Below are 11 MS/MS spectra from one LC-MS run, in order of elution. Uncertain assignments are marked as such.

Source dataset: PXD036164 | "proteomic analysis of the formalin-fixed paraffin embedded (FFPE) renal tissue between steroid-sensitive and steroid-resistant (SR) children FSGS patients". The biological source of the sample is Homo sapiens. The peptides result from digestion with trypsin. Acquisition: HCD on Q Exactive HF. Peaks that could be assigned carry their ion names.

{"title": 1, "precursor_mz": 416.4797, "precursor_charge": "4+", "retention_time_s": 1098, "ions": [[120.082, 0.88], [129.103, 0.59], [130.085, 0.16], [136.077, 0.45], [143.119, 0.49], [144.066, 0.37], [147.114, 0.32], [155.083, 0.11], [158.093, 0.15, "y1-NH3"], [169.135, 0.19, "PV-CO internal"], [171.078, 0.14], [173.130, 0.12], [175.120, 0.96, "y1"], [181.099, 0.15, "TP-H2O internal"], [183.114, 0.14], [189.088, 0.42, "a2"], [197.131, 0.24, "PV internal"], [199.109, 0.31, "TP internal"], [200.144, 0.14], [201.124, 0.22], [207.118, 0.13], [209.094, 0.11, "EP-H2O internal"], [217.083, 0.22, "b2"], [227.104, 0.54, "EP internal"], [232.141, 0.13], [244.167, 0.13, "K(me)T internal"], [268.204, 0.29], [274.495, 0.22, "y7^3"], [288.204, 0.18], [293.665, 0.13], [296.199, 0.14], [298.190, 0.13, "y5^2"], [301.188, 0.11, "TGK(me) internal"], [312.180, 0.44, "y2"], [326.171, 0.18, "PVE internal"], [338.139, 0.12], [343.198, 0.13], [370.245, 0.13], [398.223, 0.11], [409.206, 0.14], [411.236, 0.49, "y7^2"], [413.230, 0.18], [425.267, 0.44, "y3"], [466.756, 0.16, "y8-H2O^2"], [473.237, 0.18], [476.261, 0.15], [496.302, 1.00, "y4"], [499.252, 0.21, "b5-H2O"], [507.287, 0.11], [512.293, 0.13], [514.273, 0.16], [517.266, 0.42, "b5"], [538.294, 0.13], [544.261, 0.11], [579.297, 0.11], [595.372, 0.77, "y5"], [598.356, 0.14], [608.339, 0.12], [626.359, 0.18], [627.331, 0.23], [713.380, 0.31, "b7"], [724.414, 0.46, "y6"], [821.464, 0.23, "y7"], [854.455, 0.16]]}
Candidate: DTGK(me)TPVEPEVAIHR, probability 80%

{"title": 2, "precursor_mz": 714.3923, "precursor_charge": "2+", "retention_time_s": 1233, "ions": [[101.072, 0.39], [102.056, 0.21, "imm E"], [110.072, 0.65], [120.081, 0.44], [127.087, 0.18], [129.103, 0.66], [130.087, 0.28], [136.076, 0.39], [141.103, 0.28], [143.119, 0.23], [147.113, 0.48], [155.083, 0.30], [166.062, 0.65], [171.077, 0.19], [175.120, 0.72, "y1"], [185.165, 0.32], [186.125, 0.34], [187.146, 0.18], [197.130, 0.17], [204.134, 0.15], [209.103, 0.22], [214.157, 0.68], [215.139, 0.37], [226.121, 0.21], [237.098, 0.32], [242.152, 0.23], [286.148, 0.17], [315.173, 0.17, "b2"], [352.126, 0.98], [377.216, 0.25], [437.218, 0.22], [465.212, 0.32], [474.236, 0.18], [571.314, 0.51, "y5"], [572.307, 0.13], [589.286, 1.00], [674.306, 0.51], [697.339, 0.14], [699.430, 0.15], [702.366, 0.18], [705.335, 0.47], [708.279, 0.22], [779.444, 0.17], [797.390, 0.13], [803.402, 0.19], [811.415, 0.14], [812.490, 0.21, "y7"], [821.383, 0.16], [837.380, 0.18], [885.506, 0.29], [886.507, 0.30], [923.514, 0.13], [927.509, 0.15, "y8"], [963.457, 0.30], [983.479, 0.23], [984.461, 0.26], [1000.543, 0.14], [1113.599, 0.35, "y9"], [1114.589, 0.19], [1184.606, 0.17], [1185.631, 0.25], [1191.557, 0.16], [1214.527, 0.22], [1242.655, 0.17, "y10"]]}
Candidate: K(cam)EWDLKPIADR, probability 20% or (cam)-KEWDLKPIADR, probability 10% or KE(cam)WDLKPIADR, probability 5%

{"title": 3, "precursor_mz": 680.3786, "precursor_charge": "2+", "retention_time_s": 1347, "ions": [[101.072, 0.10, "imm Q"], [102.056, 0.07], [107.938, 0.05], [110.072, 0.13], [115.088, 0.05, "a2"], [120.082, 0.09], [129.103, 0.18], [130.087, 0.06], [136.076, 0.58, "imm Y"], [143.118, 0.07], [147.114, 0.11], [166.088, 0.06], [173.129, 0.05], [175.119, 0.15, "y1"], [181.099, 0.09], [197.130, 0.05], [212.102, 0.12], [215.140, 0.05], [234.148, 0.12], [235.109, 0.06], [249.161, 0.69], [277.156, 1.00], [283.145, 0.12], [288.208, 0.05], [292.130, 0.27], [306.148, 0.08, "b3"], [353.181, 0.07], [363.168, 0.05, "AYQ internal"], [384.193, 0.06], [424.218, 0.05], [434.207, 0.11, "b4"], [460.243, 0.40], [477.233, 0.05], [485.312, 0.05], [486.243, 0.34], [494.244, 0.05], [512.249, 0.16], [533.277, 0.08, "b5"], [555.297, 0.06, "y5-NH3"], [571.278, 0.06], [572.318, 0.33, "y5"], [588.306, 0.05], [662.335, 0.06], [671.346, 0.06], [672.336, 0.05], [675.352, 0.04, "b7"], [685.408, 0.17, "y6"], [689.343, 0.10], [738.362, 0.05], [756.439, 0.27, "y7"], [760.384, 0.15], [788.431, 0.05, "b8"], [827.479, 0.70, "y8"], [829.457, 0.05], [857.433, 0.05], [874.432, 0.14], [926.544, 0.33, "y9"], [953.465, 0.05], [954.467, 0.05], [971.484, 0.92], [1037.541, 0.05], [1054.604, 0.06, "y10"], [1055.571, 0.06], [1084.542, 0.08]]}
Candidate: AAYQVAALPK(fo)GSR, probability 85%
Molecular formula: C60H98N18O18
Monoisotopic mass: 1358.7306 Da
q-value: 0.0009
Protein's organism: Homo sapiens
Residues whose order the peaks leave open: A1-Y3, P9-S12

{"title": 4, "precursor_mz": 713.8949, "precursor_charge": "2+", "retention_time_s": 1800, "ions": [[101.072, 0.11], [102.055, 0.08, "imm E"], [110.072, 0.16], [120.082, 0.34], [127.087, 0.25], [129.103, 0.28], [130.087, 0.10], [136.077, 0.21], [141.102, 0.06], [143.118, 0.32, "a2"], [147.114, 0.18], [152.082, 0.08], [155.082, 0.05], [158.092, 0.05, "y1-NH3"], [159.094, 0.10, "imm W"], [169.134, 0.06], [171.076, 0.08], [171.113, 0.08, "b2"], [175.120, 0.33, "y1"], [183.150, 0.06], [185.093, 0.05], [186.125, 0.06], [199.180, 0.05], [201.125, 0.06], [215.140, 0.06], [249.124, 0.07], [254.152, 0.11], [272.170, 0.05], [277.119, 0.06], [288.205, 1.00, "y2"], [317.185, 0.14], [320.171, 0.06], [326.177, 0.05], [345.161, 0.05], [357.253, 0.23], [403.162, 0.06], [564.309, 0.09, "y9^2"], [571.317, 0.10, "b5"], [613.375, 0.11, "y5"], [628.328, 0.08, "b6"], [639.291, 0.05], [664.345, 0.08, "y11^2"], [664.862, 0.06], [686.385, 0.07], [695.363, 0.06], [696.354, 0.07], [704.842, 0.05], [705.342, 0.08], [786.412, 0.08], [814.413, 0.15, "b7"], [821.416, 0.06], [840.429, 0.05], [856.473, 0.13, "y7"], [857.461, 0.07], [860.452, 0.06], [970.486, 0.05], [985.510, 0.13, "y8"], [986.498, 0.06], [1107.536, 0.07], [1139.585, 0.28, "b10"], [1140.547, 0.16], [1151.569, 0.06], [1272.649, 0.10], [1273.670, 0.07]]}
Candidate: VAEK(me)EGWPLDIR, probability 85% or VAE(me)KEGWPLDIR, probability 5%
Molecular formula: C65H103N17O19
Monoisotopic mass: 1425.7616 Da
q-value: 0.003
Protein's organism: Homo sapiens
Residues whose order the peaks leave open: P8-D10

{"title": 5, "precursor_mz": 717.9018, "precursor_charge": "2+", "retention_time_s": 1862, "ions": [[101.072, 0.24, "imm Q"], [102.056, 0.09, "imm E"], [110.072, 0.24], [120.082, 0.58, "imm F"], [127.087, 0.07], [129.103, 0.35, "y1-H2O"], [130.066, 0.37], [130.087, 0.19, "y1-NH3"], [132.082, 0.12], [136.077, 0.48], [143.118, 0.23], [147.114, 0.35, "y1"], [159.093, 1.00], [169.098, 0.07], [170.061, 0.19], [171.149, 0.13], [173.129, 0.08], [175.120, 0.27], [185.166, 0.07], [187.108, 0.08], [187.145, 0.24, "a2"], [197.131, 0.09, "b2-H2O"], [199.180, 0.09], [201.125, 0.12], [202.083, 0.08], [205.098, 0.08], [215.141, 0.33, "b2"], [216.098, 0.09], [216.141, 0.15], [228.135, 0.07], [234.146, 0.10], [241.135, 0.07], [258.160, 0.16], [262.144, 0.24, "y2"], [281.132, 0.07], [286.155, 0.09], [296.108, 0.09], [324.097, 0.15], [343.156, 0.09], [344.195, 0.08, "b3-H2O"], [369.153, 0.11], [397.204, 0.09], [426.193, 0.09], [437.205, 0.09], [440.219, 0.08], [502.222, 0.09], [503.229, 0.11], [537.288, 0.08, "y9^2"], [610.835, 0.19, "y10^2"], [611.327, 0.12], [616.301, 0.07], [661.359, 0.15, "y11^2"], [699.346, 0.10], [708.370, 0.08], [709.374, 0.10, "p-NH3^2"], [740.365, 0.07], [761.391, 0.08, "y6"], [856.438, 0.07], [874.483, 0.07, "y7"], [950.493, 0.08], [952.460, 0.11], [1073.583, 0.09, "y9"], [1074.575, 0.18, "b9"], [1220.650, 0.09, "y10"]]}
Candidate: LTFAQLK(me)EEVDK, probability 55% or LTFAQLKEE(me)VDK, probability 20% or LTFAQLKE(me)EVDK, probability 20%
Protein's organism: Homo sapiens

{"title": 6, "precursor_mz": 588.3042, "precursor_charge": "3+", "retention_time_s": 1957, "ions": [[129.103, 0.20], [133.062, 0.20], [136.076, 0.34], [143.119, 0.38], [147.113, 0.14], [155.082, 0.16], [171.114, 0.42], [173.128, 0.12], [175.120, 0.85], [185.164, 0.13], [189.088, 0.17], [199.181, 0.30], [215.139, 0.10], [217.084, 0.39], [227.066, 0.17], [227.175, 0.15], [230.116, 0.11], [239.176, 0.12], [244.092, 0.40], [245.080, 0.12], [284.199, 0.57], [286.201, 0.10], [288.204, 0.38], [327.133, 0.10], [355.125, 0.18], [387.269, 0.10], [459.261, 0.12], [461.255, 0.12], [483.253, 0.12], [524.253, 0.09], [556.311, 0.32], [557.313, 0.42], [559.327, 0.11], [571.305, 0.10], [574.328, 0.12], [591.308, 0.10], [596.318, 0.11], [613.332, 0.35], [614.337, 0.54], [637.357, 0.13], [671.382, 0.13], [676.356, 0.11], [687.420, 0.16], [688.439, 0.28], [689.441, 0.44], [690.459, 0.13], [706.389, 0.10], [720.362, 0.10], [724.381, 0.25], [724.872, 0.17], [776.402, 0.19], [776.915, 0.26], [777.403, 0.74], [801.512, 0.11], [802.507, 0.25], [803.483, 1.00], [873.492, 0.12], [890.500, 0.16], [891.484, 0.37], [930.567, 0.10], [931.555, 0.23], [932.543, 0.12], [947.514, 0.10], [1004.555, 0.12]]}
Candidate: no reliable match

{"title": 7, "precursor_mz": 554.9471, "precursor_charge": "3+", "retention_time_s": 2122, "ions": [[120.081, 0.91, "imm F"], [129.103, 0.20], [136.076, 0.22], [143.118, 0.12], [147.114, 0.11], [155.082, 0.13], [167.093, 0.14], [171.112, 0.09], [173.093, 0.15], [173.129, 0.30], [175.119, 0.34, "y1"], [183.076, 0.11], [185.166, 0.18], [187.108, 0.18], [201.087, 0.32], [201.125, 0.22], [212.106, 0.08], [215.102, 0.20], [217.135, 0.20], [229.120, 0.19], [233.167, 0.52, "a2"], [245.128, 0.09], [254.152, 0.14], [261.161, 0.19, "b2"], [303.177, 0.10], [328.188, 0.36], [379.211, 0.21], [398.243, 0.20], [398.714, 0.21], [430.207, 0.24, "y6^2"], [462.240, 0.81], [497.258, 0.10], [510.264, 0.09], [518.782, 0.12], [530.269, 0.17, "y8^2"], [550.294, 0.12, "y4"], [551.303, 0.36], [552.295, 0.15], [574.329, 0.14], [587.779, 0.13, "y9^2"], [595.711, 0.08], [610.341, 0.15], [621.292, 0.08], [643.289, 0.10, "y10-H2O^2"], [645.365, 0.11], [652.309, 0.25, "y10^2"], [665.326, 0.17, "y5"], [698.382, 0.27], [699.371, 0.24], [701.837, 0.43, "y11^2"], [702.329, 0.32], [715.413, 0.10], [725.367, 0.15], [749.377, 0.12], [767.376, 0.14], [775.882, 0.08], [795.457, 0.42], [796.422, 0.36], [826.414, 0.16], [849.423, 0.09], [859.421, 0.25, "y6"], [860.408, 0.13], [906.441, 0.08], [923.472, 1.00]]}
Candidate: LFVEDSIH(cam)DEFVR, probability 75%

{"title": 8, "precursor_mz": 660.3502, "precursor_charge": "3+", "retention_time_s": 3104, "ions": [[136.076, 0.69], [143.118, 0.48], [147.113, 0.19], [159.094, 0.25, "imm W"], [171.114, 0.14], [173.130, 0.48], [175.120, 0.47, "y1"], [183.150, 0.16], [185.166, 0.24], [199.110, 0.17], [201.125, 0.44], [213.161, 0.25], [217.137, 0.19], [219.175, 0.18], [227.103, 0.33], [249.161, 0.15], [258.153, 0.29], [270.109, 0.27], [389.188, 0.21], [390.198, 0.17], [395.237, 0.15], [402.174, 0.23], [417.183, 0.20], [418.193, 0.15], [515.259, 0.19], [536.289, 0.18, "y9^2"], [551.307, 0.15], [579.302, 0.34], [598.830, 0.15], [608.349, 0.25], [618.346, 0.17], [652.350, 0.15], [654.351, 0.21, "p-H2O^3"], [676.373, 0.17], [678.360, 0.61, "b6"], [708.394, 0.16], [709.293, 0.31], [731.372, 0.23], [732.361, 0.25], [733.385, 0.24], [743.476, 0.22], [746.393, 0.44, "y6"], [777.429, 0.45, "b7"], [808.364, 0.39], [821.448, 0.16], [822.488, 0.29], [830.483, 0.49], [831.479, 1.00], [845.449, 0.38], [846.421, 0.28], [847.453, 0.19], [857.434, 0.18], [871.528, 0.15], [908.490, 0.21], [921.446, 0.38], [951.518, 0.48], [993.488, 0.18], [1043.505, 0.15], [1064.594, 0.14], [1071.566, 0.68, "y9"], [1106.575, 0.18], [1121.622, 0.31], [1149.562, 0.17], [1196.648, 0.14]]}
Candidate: GH(cam)EVVVVMPEVSWQLGR, probability 25% or (cam)-GHEVVVVMPEVSWQLGR, probability 10%

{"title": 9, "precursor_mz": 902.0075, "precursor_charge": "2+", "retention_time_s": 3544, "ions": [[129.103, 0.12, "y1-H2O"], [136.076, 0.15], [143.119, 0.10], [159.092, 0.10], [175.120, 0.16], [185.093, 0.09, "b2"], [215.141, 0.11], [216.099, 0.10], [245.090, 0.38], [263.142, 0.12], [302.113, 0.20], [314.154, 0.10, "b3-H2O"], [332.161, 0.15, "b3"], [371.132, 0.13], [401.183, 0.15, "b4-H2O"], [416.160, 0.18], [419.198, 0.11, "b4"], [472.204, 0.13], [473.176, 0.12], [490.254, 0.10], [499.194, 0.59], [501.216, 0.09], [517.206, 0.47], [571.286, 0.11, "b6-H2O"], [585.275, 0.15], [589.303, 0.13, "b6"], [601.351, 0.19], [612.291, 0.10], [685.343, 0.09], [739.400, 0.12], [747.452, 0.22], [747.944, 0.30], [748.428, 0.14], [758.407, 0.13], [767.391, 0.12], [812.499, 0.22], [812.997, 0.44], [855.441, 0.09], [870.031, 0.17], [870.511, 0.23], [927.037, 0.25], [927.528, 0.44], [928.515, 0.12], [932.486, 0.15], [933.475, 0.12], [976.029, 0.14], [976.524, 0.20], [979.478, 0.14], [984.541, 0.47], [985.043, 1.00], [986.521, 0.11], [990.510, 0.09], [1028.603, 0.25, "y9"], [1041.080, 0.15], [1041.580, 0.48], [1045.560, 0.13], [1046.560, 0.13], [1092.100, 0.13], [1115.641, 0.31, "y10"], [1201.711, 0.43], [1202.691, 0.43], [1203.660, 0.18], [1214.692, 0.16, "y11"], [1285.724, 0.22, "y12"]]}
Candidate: SPFSVAVSPSLDLSK(fo)IK, probability 30% or SPFSVAVSPSLDLSKIK(fo), probability 5%

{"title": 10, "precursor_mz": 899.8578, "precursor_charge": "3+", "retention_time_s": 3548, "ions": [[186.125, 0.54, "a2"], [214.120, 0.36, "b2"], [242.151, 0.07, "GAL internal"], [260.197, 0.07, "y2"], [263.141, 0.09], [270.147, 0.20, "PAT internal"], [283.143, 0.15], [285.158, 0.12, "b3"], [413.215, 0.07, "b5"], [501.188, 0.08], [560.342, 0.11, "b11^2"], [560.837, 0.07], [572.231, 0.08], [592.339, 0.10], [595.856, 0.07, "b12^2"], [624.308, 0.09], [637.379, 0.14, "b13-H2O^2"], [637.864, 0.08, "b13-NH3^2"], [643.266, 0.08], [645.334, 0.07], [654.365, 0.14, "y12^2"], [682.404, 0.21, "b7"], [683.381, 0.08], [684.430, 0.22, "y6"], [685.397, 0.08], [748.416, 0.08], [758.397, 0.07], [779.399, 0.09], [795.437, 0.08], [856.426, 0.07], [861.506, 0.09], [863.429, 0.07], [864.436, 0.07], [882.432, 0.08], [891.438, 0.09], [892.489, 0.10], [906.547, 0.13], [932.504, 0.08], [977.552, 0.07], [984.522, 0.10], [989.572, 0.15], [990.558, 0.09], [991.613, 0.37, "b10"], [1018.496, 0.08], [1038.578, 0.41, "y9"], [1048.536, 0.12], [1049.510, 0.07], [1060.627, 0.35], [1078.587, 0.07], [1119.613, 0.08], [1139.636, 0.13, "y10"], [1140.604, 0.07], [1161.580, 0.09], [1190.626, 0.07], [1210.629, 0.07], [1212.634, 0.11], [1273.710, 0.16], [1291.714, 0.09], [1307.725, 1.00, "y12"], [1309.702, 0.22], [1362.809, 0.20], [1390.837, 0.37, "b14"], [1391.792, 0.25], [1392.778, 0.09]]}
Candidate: (cam)-GVAGALRPLVQATVPATPEQPVLDLK, probability 35%

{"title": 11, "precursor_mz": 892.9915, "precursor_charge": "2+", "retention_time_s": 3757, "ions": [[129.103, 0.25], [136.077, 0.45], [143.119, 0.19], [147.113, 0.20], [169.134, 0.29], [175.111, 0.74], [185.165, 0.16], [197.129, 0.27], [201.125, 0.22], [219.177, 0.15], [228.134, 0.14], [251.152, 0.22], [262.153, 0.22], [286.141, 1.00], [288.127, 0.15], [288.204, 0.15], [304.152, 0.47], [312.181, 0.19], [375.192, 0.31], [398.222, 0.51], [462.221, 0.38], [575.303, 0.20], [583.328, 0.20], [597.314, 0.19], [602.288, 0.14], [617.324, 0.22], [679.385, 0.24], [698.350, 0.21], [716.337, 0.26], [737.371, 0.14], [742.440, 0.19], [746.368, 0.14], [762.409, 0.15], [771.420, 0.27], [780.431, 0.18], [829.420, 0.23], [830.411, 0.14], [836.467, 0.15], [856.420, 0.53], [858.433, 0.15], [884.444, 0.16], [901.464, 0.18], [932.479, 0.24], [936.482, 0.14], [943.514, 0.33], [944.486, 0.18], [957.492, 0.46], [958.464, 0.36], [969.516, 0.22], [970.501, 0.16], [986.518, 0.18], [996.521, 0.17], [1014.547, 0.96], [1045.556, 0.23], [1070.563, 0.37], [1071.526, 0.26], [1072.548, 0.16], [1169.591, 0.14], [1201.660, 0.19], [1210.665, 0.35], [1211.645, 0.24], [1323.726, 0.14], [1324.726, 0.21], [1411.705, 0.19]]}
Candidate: unidentified